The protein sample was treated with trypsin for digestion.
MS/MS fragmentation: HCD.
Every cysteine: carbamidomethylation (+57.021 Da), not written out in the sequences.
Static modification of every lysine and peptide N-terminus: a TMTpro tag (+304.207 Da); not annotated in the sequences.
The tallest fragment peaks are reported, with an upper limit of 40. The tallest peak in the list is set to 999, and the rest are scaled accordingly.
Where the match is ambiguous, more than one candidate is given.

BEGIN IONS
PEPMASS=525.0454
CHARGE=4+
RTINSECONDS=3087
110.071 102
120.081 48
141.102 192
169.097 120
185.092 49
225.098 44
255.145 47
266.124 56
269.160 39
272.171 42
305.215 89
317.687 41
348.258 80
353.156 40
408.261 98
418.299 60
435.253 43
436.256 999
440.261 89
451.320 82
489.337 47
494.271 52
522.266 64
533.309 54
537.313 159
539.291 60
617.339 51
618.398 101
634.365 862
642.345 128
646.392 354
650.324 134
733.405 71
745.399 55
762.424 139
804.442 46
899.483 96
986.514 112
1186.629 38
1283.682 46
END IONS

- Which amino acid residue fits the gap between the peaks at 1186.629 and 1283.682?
  Observed difference: 97.053. Matching residue: proline (P). Residue mass: 97.053.

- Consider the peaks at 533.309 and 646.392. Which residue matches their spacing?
  The gap comes to 113.083. The residue that fits is leucine or isoleucine (L/I), residue mass 113.084.

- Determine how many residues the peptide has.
  17 residues.

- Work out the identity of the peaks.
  {"272.171": "y2 +PR", "440.261": "y4 +PA", "537.313": "y5 +P", "269.160": "y5^2", "634.365": "y6 +P", "317.687": "y6^2", "762.424": "y7 +Q", "899.483": "y8 +H", "986.514": "y9 +S", "1186.629": "y11 +SL", "1283.682": "y12 +P", "642.345": "y12^2", "436.256": "b1 +M", "533.309": "b2 +P", "646.392": "b3 +L", "255.145": "y2-17", "617.339": "y6-17", "745.399": "y7-17", "408.261": "a1", "618.398": "a3", "141.102": "int PA-28", "169.097": "int PA", "185.092": "int PS", "225.098": "int SH", "266.124": "int HQ", "353.156": "int SHQ", "522.266": "int PSLSH", "650.324": "int PSLSHQ", "110.071": "immonium H", "305.215": "tag ion"}

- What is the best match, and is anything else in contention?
    MPLPAPSLSHQPPPAPR (99%)

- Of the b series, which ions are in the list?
  b1, b2 and b3.